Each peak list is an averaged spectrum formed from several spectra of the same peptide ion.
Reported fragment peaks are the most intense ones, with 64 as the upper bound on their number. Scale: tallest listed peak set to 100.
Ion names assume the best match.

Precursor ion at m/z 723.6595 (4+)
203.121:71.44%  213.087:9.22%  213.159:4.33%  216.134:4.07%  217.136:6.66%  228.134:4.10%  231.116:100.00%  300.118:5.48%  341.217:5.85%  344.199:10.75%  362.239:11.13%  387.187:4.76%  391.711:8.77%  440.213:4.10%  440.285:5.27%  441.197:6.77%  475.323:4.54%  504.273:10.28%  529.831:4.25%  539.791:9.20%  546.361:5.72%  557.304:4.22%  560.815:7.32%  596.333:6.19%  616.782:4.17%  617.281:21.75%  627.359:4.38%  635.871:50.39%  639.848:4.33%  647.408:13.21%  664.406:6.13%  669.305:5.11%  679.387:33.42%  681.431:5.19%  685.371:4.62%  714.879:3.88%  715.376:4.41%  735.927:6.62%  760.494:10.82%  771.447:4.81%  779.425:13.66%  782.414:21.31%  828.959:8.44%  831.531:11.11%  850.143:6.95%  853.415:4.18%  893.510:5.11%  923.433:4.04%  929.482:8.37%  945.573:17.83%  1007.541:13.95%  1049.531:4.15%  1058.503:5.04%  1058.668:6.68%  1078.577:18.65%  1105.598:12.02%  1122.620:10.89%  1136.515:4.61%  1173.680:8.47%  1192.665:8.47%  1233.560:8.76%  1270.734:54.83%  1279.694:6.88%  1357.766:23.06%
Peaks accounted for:
362.239 → y3
475.323 → y4
546.361 → y5
647.408 → y6
760.494 → y7
831.531 → y8
945.573 → y9
529.831 → y10^2
1173.680 → y11
1270.734 → y12
635.871 → y12^2
1357.766 → y13
679.387 → y13^2
735.927 → y14^2
771.447 → y15^2
828.959 → y16^2
1105.598 → y21^2
850.143 → y24^3
231.116 → b2
344.199 → b3
1122.620 → b10
627.359 → y12-17^2
203.121 → a2
213.087 → PD internal
216.134 → SK internal
228.134 → LN internal
300.118 → SPD internal
387.187 → DALS internal
440.213 → PDLN internal
441.197 → PEVD internal
664.406 → PLKPEV internal
669.305 → PEVDID internal
Ranked matches:
1. VMIPLKPEVDIDALSPDLNALTAISKK	confident, 99%
Intensity explained: 68%
Organism: Escherichia coli

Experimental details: Organism(s): Escherichia coli. Spectra were acquired by HCD fragmentation.